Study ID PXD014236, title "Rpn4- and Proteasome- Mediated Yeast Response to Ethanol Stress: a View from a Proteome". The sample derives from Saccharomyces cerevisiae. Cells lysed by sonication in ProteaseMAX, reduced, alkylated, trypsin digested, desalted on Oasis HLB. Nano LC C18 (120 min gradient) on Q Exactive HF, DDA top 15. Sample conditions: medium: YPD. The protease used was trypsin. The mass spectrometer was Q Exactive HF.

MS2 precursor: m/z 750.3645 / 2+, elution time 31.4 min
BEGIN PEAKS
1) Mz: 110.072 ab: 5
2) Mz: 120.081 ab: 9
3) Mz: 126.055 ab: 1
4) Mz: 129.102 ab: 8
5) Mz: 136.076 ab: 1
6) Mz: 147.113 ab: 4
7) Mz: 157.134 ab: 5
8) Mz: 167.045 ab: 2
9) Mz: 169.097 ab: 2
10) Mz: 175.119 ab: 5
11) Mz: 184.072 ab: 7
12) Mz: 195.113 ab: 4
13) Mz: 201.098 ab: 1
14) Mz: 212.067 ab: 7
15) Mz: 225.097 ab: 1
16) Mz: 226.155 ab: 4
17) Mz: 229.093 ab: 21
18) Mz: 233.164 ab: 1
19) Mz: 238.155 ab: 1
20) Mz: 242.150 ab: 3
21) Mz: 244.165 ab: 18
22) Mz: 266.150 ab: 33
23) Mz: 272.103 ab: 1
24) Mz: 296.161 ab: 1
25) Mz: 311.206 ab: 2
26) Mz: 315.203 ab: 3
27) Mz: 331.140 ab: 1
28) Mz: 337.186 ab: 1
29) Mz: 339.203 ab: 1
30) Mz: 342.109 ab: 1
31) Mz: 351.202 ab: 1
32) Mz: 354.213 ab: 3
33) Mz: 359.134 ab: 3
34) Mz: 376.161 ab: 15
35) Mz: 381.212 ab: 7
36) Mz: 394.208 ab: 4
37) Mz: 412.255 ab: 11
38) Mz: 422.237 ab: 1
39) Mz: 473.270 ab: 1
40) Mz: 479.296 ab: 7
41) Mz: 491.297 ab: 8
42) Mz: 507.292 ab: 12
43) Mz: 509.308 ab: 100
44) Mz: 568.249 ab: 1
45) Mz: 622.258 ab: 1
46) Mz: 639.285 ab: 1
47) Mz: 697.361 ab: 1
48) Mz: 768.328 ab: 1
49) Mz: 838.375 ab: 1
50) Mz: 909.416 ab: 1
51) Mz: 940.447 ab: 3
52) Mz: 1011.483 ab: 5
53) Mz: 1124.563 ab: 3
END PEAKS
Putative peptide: NNFLAENSHTQPK (near certain)
Calculated monoisotopic mass: 1498.7165 Da
Share of listed intensity explained: 32%
Cleavages seen: 8 of 12
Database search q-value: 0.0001
Order not shown by the fragments: E6-N7, S8-H9, T10-Q11
Ion assignments: 110.072 = immonium H; 120.081 = immonium F; 129.102 = y1-H2O; 147.113 = y1; 201.098 = a2; 212.067 = b2-NH3; 226.155 = y2-H2O; 229.093 = b2; 244.165 = y2; 354.213 = y3-H2O; 359.134 = b3-NH3; 376.161 = b3; 473.270 = y4; 697.361 = y6; 940.447 = y8; 1011.483 = y9; 1124.563 = y10